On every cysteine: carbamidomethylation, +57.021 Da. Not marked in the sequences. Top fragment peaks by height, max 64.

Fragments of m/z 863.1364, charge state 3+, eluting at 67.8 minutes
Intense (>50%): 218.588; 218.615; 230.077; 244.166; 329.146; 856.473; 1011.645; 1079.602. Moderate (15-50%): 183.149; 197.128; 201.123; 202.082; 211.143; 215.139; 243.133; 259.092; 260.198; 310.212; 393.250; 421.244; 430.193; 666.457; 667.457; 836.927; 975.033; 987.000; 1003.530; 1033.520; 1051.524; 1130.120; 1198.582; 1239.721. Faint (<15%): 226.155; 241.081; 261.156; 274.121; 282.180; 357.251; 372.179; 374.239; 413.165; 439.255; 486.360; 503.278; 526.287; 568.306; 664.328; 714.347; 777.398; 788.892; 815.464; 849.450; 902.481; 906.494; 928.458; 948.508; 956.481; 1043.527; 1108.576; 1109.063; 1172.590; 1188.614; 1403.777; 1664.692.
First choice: NDVTPLHVATHYNNPSIVELLLK 90%
Elemental formula: C117H187N31O35 | Calculated mass: 2586.3806 Da | Error: +2.6 ppm | Explained intensity: 39% | Protein: Ankyrin (Ank, Q24241) | Location: 595-617 | Species: Drosophila melanogaster | Precursor neutral mass: 2586.387 Da | Stretches of unproven order: N1-D2, P5-H7, A9-Y12, P15-V18, L22-K23
Assignments:
ion	m/z
y2	260.20
y4	486.36
y9	1011.65
y11	1239.72
y15++	856.47
y19++	1079.60
y20++	1130.12
b2	230.08
b3	329.15
b4	430.19
b7	777.40
b14++	788.89
b18++	987.00
b19++	1051.52
b4-NH3	413.17
b17-H2O++	928.46
a2	202.08
int PSIVE	526.29

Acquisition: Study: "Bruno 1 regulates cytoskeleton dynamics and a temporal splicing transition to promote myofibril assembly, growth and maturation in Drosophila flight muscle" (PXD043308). Sample species: Drosophila melanogaster. Sample conditions: material: flight muscle. Proteins were subjected to digestion with trypsin. The spectra come from Q Exactive HF, and fragmentation was by HCD.